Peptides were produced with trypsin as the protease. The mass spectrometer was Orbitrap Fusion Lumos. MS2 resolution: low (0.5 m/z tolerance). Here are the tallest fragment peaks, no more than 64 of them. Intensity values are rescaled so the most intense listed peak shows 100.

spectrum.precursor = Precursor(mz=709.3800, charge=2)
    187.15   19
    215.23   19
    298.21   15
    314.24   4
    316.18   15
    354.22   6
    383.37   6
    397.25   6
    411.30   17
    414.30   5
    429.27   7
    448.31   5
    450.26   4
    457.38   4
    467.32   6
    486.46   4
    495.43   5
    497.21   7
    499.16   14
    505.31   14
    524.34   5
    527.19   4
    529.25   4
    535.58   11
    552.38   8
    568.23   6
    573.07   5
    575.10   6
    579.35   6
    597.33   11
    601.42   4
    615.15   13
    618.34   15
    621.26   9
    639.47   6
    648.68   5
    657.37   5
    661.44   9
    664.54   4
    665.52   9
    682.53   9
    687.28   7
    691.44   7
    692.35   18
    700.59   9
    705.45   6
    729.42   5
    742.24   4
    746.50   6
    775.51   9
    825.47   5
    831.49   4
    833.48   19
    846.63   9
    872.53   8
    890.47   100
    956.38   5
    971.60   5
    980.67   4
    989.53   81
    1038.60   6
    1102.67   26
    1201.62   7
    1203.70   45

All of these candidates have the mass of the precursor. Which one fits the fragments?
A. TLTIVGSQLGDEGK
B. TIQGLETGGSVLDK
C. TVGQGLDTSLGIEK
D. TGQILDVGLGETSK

Which one? A, TLTIVGSQLGDEGK. b and y ion matches: 13 for A, 3 for B, 0 for C and 1 for D.

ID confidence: near certain
Fragment ions:
ion	m/z
y4+	448.31
y5+	505.31
y6+	618.34
y7+	746.50
y8+	833.48
y9+	890.47
y10+	989.53
y10++	495.43
y11+	1102.67
y12+	1203.70
b2+	215.23
b4+	429.27
y6-NH3+	601.42
y7-NH3+	729.42
y9-H2O+	872.53
y10-H2O+	971.60
b3-H2O+	298.21
b4-H2O+	411.30
a2+ or y2-NH3+	187.15
b3+ or y3-NH3+	316.18
precursor-H2O++	700.59